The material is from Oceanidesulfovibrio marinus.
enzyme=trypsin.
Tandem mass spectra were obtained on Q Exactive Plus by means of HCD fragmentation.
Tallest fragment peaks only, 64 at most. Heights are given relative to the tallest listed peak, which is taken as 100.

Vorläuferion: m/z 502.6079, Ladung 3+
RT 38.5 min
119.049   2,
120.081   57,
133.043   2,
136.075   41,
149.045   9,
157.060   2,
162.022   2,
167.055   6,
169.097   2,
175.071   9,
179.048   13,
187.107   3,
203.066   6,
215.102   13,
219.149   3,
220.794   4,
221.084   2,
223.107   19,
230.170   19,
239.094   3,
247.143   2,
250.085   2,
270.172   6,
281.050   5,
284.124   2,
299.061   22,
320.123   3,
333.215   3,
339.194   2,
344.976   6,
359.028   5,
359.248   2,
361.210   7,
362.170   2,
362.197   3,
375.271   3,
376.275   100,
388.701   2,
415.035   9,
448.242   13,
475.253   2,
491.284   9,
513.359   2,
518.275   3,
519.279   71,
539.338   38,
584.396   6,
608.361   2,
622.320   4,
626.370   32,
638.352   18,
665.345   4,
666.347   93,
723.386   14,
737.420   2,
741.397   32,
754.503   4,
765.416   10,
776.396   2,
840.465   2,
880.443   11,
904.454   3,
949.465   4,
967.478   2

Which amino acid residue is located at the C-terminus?
K = lysine.

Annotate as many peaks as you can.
{"376.275": "y1 +K(tmt)", "539.338": "y2 +Y", "270.172": "y2++", "626.370": "y3 +S", "741.397": "y4 +D", "840.465": "y5 +V", "361.210": "b1 +(tmt)-M", "448.242": "b2 +S", "519.279": "b3 +A", "666.347": "b4 +F", "765.416": "b5 +V", "880.443": "b6 +D", "967.478": "b7 +S", "359.248": "y1-NH3", "608.361": "y3-H2O", "723.386": "y4-H2O", "362.197": "y4-H2O++", "949.465": "b7-H2O", "333.215": "a1", "491.284": "a3", "638.352": "a4", "737.420": "a5", "175.071": "internal DS-CO", "187.107": "internal VD-CO", "203.066": "internal DS", "215.102": "internal VD", "219.149": "internal FV-CO", "247.143": "internal FV", "362.170": "internal FVD", "120.081": "imm(F)", "136.075": "imm(Y)", "230.170": "tag ion"}

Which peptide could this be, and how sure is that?
(tmt)-MSAFVDSYK(tmt)
How sure: secure

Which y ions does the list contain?
y1, y2, y3, y4 and y5.

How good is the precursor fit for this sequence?
Theoretical m/z = 502.6073, thus error = +1.1 ppm.